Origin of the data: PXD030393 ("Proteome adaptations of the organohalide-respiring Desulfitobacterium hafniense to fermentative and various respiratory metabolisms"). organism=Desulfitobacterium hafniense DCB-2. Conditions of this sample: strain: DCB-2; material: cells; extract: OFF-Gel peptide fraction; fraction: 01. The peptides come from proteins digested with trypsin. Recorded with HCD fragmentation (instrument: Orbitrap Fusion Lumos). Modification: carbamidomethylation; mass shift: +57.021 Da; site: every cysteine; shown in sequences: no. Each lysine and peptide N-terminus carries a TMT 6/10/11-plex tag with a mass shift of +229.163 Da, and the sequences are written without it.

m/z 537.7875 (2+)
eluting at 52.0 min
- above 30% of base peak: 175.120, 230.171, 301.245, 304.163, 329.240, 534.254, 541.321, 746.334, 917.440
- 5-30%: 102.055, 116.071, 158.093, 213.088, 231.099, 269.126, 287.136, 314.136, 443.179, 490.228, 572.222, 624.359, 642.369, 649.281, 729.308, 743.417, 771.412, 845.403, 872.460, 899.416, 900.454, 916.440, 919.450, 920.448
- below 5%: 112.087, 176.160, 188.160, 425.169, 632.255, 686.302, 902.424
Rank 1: VPDTEER (confidence 99%)
PTMs: only the fixed ones | Molecular formula: C42[13C]4H76N11[15N]O17 | Mass error: +4.5 ppm | Intensity explained: 81% | Backbone bonds with an ion: 6 of 6 | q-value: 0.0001 | Source protein: Prokaryotic membrane lipoprotein lipid attachment site profile (Dhaf_0501, B8FU19) | Position in protein: 121-127 | Observed mass: 1073.560 Da | Residues the ladder does not order: none
Labelled peaks: 102.055 is imm. E, 112.087 is imm. R-NH3, 158.093 is y1-NH3, 175.120 is y1, 213.088 is int. PD, 230.171 is tag ion, 231.099 is int. TE, 287.136 is y2-NH3, 301.245 is a1, 304.163 is y2, 314.136 is int. PDT, 329.240 is b1, 443.179 is int. PDTE, 534.254 is y4, 541.321 is b3, 572.222 is int. PDTEE, 624.359 is b4-H2O, 632.255 is y5-NH3, 642.369 is b4, 649.281 is y5, 729.308 is y6-NH3, 743.417 is a5, 746.334 is y6, 771.412 is b5, 872.460 is a6, 900.454 is b6